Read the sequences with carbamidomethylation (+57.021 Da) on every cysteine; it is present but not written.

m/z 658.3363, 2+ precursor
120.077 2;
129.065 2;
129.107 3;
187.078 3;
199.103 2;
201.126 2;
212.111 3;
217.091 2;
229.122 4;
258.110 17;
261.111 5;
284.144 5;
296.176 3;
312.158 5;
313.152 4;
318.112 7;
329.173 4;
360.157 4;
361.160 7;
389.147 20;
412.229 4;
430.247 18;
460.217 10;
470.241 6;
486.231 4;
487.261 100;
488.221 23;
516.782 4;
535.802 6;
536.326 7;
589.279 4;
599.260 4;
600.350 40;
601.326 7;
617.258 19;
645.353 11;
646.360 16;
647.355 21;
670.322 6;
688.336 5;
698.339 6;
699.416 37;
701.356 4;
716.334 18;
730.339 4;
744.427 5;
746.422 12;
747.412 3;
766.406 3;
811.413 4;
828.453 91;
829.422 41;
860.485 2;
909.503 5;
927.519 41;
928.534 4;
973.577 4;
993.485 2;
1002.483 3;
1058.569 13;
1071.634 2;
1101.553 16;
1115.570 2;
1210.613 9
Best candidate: AGEMVEVLPSQR
Match confidence: high
Molecular formula: C55H94N16O19S | Calculated mass: 1314.6602 Da | Mass error: -1.6 ppm | Matched intensity: 67% | Observed mass: 1314.658 Da | Residues whose order the peaks leave open: A1-G2, P9-R12
Annotation:
b2 129.065
b3 258.110
int(PSQ) 313.152
int(GEM) 318.112
int(EMV) 360.157
b4 389.147
y4-NH3 470.241
y4 487.261
b5 488.221
b6-H2O 599.260
y5 600.350
b6 617.258
a7 688.336
y6 699.416
b7 716.334
b8-H2O 811.413
y7 828.453
b8 829.422
y8-H2O 909.503
y8 927.519
y9 1058.569

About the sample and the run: Proteolysis: trypsin.